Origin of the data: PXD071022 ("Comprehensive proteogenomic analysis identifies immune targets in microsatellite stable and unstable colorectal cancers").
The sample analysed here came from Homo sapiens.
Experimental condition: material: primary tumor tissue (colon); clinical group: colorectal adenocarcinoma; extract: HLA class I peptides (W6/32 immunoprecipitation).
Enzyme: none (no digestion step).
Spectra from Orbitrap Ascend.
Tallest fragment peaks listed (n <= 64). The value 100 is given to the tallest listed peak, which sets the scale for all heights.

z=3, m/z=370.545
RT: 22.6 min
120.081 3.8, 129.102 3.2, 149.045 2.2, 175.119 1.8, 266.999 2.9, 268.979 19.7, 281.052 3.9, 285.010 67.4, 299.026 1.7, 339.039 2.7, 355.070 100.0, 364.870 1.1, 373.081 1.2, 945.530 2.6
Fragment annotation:
120.081	immonium F
364.870	p-NH3^3
Top hit: KETISKKEF, probability 0.60 or another sequence or form, probability 0.40
Precursor neutral mass: 1108.613 Da